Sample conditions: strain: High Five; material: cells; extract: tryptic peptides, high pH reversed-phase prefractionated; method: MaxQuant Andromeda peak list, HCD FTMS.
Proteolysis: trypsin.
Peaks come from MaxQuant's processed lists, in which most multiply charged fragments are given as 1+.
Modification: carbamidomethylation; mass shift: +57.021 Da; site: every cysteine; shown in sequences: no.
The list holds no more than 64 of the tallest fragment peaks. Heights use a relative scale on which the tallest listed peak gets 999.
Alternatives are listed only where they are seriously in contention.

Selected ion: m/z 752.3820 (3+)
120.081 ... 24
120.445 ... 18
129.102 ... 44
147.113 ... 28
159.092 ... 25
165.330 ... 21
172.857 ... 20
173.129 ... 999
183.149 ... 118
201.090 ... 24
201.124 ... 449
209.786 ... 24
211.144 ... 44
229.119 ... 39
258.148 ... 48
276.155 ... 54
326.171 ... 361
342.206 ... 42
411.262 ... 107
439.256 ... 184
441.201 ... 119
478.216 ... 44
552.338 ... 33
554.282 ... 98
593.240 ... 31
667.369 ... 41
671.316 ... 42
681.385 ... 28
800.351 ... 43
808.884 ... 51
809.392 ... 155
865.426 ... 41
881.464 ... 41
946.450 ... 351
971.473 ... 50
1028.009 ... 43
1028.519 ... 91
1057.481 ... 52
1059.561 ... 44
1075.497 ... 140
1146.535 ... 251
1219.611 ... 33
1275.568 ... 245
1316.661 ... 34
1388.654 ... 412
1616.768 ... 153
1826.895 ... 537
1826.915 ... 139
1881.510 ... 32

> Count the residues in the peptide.
20 amino acid residues.

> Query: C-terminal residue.
Lysine, i.e. K.

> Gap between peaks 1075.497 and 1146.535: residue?
The difference is 71.038, which corresponds to alanine (A), residue mass 71.037.

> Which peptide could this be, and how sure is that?
SILDPIDILEAEPKQDSDEK, near certain, 99%

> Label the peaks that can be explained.
129.102 (y1-H2O); 147.113 (y1); 173.129 (a2); 183.149 (int. PI-CO); 201.124 (b2); 211.144 (int. PI); 229.119 (int. LD); 258.148 (y2-H2O); 276.155 (y2); 326.171 (int. LDP); 342.206 (int. ILD); 439.256 (int. ILDP); 441.201 (int. DPID); 478.216 (y4); 552.338 (int. PIDIL); 593.240 (y5); 681.385 (int. PIDILE); 808.884 (y14 2+); 865.426 (y15 2+); 946.450 (y8); 971.473 (y17 2+); 1028.009 (y18 2+); 1028.519 (y18 2+ M+1); 1057.481 (y9-H2O); 1075.497 (y9); 1146.535 (y10); 1275.568 (y11); 1388.654 (y12); 1616.768 (y14); 1826.895 (y16)

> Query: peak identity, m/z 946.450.
It is y8 at m/z 946.450: the last 8 residues (PKQDSDEK), charge 1+.